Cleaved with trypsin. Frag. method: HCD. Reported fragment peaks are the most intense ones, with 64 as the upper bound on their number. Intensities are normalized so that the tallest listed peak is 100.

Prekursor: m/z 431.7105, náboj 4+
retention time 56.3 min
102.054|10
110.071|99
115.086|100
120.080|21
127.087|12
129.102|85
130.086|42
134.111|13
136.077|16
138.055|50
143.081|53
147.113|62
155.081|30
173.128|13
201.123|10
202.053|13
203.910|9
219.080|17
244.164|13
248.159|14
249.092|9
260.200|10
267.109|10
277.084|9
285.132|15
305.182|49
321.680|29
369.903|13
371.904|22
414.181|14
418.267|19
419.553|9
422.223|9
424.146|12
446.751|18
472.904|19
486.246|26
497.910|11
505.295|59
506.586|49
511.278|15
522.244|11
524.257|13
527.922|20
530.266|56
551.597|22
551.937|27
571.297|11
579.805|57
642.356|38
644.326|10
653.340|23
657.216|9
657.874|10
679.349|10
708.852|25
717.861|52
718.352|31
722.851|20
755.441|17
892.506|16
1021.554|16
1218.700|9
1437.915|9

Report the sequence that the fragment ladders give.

Precursor m/z 431.7105, charge 4+, neutral mass 1722.813 Da.

With water plus a proton (19.018) as the starting point, the y ladder from the C-terminus reads:
y1 147.113: +128.095 = K
y2 248.159: +101.046 = T
y3 305.182: +57.023 = G
y4 418.267: +113.085 = L/I
y5 505.295: +87.028 = S
y6 642.356: +137.061 = H
y7 755.441: +113.085 = L/I
y8 892.506: +137.065 = H
y9 1021.554: +129.048 = E
Remainder from the last y ion to MH+: 702.27 = a gap, left open

Together the steps give <702.27>EHLHSLGTK, with each open stretch written as its mass. L stands for leucine or isoleucine, which have the same mass.

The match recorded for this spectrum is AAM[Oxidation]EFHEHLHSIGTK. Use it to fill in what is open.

AAM[Oxidation]EFH weighs 702.280, for the gap of 702.27.
Peptide mass: 1722.815 Da (calculated).

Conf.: very high, 99%
Peak identities: 102.05 [E immonium], 110.07 [H immonium], 115.09 [a2], 120.08 [F immonium], 129.10 [y1-H2O], 130.09 [y1-NH3], 143.08 [b2], 147.11 [y1], 201.12 [y4-NH3^2], 219.08 [internal-AM[Oxidation]], 248.16 [y2], 249.09 [internal-M[Oxidation]E-CO], 267.11 [internal-HE], 277.08 [internal-M[Oxidation]E], 305.18 [y3], 321.68 [y6^2], 418.27 [y4], 446.75 [y8^2], 505.30 [y5], 511.28 [y9^2], 527.92 [y13^3], 551.60 [y14^3], 551.94 [y14^3 M+1], 571.30 [y10-NH3^2], 579.81 [y10^2], 642.36 [y6], 644.33 [y11-H2O^2], 653.34 [y11^2], 708.85 [y12-H2O^2], 717.86 [y12^2], 755.44 [y7], 892.51 [y8], 1021.55 [y9]